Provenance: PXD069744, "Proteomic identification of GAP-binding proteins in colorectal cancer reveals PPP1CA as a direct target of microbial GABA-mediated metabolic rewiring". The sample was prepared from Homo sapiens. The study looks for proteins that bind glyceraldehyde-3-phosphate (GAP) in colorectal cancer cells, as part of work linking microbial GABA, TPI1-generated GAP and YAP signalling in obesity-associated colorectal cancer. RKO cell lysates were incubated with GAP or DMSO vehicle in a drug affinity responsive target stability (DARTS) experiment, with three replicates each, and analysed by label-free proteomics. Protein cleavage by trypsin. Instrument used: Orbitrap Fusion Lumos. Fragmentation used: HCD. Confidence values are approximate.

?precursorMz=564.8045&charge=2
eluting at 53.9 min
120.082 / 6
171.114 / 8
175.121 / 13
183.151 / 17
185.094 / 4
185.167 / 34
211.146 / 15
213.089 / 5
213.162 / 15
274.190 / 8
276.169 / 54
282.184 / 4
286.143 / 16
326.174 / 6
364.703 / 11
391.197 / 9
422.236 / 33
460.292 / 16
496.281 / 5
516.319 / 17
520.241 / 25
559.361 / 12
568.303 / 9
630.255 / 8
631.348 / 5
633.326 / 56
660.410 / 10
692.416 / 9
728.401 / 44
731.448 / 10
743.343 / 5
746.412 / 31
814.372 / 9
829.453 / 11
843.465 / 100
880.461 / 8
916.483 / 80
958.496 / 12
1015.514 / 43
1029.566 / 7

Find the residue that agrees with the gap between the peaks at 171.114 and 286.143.
The gap comes to 115.029. The residue that fits is aspartate (D), residue mass 115.027.

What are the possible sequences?
IGDPLLEDTR
Probability: 0.99
Other contenders: nothing close

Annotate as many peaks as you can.
ion	m/z
y1	175.121
y2	276.169
y3	391.197
y4	520.241
y5	633.326
y6	746.412
y7	843.465
y7++	422.236
y8	958.496
y9	1015.514
b2	171.114
b3	286.143
b5	496.281
y6-H2O	728.401
y6-H2O++	364.703
internal PL-CO	183.151
internal DP-CO	185.094
internal PL	211.146
internal DP	213.089
internal DPL	326.174
internal PLLED	568.303
Likely interfering peptide: VLSTPDLEVR (2+), giving b2 213.162, y2 274.190, y4 516.319, y5 631.348, y7 829.453, y8 916.483, y9 1029.566